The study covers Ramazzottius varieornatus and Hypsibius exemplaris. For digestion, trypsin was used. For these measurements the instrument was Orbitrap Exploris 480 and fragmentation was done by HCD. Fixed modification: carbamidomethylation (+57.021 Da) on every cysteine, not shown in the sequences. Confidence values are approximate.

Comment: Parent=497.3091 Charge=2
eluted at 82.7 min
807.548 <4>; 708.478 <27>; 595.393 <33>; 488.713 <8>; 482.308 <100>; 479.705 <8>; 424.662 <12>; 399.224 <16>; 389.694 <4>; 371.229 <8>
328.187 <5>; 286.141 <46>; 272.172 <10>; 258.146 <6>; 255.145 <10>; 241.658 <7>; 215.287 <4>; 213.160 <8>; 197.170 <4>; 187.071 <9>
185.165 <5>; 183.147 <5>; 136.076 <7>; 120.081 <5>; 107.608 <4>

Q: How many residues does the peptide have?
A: Its length is 9 residues.

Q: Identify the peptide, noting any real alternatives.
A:
#1 ADVLIPLPR	99%

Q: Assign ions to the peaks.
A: y4 482.308; b3 286.141; y5 595.393; y6 708.478; b4 399.224; y2-NH3 255.145; y2 272.172; b2 187.071; internal VL 213.160; a4 371.229; y4²⁺ 241.658; a3 258.146; internal DVL 328.187; internal VL-CO 185.165; y7 807.548

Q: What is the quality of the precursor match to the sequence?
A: m/z calculated: 497.3082. Resulting error: +1.8 ppm.

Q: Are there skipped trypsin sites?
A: No site was missed.

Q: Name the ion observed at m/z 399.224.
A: Assignment for m/z 399.224: b4, i.e. the first 4 residues (ADVL), charge 1+.